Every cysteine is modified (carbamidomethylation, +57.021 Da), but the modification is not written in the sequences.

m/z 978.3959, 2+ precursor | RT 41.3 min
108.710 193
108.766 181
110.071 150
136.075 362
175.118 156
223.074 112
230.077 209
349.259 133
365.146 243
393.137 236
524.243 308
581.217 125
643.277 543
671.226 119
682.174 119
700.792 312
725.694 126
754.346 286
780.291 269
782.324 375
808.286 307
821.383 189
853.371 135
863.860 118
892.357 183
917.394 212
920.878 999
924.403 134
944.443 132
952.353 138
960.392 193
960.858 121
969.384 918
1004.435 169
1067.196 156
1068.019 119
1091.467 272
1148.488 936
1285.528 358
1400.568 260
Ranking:
#1 DGGYYDHGSSYGSSYGQR (confidence 99%)
Monoisotopic mass: 1954.7718 Da; Precursor mass error: +2.8 ppm; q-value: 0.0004; Precursor neutral mass: 1954.777 Da; Stretches of unproven order: G12-Q17
Identified fragments: imm(H) = 110.071, imm(Y) = 136.075, y1 = 175.118, b3 = 230.077, a4 = 365.146, b4 = 393.137, y12 2+ = 643.277, b6 = 671.226, y13 2+ = 700.792, y7 = 754.346, a7 = 780.291, y14 2+ = 782.324, b7 = 808.286, y15 2+ = 863.860, y16 2+ = 892.357, y8 = 917.394, y17 2+ = 920.878, b9 = 952.353, precursor-H2O 2+ = 969.384, y9 = 1004.435, y10 = 1091.467, y11 = 1148.488, y12 = 1285.528, y13 = 1400.568

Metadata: The sample analysed here came from Marchantia polymorpha. Experimental condition: run type: fraction series; material: thallus with rhizoids; pooled conditions: Tak-1, Tak-2, Mpfer-1, Mpmri-1; extract: strong cation exchange fractionation; fraction: SCX fraction 7. Cleavage enzyme: trypsin. For these measurements the instrument was Q Exactive Plus and fragmentation was done by HCD.